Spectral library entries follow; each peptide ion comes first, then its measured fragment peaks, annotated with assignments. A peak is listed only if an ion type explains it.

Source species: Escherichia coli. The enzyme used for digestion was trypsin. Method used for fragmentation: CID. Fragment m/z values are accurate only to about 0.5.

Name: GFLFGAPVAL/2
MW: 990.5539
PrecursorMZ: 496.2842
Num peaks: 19
203.13 12 y2
318.11 17 b3
399.23 95 y4
400.24 18 y4+i
465.21 24 b4
466.11 4 b4+i
470.30 10 y5
487.24 36 p-18(2+)
522.28 9 b5
527.31 27 y6
528.27 6 y6+i
593.26 100 b6
594.27 28 b6+i
674.37 27 y7
675.36 8 y7+i
789.42 24 b8
790.43 11 b8+i
860.49 10 b9
861.44 4 b9+i
P(correct): 99%

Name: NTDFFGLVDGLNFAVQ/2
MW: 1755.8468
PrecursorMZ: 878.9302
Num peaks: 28
478.07 11 b4
578.27 27 y5
625.30 8 b5
748.32 14 y7
749.19 9 y7+i
777.33 25 b7-18
778.36 34 b7-17
779.36 8 b7-17+i
795.33 22 b7
863.43 100 y8
864.47 21 y8+i
894.44 61 b8
895.43 11 b8+i
962.48 66 y9
963.42 14 y9+i
1009.42 11 b9
1132.68 39 y11
1133.56 8 y11+i
1161.51 18 b11-18
1179.60 57 b11
1180.55 17 b11+i
1279.72 27 y12
1293.70 12 b12
1440.68 10 b13
1511.84 17 b14
1592.77 10 b15-18
1610.81 49 b15
1611.87 19 b15+i
P(correct): 99%

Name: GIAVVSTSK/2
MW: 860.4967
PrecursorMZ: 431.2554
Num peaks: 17
143.13 23 a2
147.09 4 y1
171.07 25 b2
242.15 24 b3
313.21 15 a4
335.14 7 y3
341.21 49 b4
346.39 10 y7(2+)
440.22 18 b5
441.21 5 b5+i
521.26 70 y5
522.33 30 y5+i
527.23 10 b6
620.26 38 y6
621.31 14 y6+i
691.41 100 y7
692.41 46 y7+i
P(correct): 99%